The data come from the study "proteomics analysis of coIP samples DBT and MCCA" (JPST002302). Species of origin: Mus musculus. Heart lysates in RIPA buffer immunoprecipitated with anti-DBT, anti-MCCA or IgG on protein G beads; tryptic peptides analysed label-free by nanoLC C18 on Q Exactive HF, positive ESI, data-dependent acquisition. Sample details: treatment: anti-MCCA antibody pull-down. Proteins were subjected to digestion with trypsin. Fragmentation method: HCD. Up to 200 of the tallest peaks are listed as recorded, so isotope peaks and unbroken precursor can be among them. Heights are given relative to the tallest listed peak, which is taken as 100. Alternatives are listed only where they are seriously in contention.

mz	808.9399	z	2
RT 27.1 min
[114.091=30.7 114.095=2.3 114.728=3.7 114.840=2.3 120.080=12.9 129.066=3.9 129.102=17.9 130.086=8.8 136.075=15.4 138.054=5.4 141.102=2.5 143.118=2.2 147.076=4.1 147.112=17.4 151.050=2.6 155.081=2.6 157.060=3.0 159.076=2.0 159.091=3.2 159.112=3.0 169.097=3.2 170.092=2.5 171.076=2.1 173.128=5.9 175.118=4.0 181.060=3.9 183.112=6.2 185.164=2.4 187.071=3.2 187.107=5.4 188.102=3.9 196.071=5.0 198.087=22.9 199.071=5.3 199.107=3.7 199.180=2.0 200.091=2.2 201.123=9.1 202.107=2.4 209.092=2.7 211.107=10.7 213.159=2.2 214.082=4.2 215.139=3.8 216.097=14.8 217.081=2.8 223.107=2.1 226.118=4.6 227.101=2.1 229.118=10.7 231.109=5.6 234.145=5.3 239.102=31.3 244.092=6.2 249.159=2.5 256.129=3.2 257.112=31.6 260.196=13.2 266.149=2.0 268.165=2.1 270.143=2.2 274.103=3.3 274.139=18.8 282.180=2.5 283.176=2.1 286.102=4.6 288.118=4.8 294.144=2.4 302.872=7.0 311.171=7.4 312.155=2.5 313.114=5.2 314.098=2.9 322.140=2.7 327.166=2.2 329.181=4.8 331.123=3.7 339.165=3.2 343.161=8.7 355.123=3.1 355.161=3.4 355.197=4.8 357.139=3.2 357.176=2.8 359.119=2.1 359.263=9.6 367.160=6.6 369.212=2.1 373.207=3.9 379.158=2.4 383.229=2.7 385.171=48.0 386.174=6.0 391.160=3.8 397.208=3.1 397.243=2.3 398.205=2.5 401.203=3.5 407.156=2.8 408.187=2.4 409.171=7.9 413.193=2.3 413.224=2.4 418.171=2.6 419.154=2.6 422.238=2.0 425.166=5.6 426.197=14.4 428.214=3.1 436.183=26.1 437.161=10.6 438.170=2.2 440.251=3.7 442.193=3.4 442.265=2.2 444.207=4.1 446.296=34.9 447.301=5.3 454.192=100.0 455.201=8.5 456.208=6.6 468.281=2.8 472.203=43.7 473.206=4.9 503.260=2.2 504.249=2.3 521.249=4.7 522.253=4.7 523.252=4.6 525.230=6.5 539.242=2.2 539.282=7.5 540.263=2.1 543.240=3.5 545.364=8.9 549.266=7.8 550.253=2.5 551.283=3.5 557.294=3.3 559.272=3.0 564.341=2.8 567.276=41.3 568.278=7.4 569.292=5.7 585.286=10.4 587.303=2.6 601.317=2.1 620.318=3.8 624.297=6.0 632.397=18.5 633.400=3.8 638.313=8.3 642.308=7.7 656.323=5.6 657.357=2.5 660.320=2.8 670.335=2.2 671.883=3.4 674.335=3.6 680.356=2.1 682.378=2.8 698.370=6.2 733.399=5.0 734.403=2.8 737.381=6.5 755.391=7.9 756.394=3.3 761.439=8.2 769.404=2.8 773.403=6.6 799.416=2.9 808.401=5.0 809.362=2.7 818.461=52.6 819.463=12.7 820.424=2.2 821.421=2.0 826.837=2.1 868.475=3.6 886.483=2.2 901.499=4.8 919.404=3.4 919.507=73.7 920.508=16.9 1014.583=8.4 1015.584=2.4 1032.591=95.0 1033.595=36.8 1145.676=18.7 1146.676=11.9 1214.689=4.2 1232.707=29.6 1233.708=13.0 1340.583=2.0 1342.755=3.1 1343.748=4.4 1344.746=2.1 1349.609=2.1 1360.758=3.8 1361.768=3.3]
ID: [+42.0106]-VDQSILTGESVSVIK - 90%
Calculated monoisotopic mass: 1615.8669 Da; Precursor mass error: -1.0 ppm; Explained intensity: 69%; Bond coverage: 13 of 14; Precursor neutral mass: 1615.865 Da; Stretches of unproven order: V1-D2
Fragment matches:
114.091 → a1
129.102 → y1-H2O
130.086 → y1-NH3
147.112 → y1
159.076 → internal TG
159.112 → internal SV-CO
169.097 → internal SV-H2O
173.128 → internal SI-CO
183.112 → internal SI-H2O
185.164 → internal VI-CO
187.071 → internal GE
187.107 → internal SV
188.102 → internal QS-CO
198.087 → internal QS-H2O
199.071 → internal ES-H2O
201.123 → internal SI
213.159 → internal VI
215.139 → internal LT
216.097 → internal QS
217.081 → internal ES
229.118 → a2
239.102 → b2-H2O
244.092 → internal DQ
256.129 → internal SVS-H2O
257.112 → b2
260.196 → y2
274.103 → internal GES
274.139 → internal SVS
288.118 → internal TGE
311.171 → internal QSI-H2O
313.114 → internal DQS-H2O
329.181 → internal QSI
331.123 → internal DQS
357.176 → a3
359.263 → y3
367.160 → b3-H2O
373.207 → internal SVSV
385.171 → b3
386.174 → b3 iso1
401.203 → internal LTGE
442.265 → internal QSIL
444.207 → a4
446.296 → y4
447.301 → y4 iso1
454.192 → b4-H2O
472.203 → b4
473.206 → b4 iso1
545.364 → y5
557.294 → a5
564.341 → y11-H2O^2+
567.276 → b5-H2O
568.278 → b5-H2O iso1
585.286 → b5
632.397 → y6
633.400 → y6 iso1
671.883 → y13-H2O^2+
680.356 → b6-H2O
698.370 → b6
761.439 → y7
799.416 → b7
818.461 → y8
819.463 → y8 iso1
901.499 → y9-H2O
919.507 → y9
920.508 → y9 iso1
1014.583 → y10-H2O
1015.584 → y10-H2O iso1
1032.591 → y10
1033.595 → y10 iso1
1145.676 → y11
1146.676 → y11 iso1
1214.689 → y12-H2O
1232.707 → y12
1233.708 → y12 iso1
1342.755 → y13-H2O
1343.748 → y13-NH3
1344.746 → y13-NH3 iso1
1360.758 → y13
1361.768 → y13 iso1